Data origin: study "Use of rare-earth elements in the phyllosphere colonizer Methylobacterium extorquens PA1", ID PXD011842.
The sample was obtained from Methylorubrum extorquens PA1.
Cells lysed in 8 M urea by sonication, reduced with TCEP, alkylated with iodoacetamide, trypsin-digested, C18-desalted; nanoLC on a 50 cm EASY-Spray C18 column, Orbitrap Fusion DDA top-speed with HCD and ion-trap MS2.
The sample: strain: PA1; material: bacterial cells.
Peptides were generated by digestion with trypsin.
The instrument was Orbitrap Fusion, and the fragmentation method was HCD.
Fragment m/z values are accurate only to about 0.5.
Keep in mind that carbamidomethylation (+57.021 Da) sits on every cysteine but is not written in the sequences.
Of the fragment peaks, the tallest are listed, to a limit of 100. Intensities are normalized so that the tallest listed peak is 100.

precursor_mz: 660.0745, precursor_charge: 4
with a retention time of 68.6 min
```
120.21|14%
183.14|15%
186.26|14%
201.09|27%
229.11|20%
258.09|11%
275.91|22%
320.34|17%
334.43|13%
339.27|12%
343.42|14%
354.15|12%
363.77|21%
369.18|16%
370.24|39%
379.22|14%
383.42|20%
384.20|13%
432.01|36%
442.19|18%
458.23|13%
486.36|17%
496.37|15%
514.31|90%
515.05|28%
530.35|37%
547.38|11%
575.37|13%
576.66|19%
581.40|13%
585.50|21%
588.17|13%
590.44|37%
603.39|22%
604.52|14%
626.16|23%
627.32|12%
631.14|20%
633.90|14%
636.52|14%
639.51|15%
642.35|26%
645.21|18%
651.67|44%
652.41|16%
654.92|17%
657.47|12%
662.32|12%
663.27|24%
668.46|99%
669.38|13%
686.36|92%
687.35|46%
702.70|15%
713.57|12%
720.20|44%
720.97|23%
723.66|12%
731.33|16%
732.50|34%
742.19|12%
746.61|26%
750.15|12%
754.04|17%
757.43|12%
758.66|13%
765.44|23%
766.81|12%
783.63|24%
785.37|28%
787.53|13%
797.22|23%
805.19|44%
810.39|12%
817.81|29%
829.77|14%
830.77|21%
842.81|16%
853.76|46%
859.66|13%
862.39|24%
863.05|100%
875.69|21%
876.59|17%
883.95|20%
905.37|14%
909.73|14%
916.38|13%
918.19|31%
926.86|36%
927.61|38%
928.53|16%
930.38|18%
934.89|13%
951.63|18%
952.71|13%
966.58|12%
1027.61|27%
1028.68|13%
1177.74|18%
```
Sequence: IREDATVEN(+0.98)GLNFWCVSDNLRK (65%) / IREDATVENGLN(+0.98)FWCVSDNLRK (35%)
These differ only in where the modification sits.
Identified fragments for the leading candidate:
  530.35 y4
  732.50 y6 +SD
  720.20 y11^2+
  805.19 y13^2+ +GL
  862.39 y14^2+ +N(+0.98)
  926.86 y15^2+ +E
  651.67 y16^3+ +V
  514.31 b4
  686.36 b6 +AT
  785.37 b7 +V
  657.47 b12^2+
  757.43 a7
  120.21 Imm-F
  687.35 b6 isotope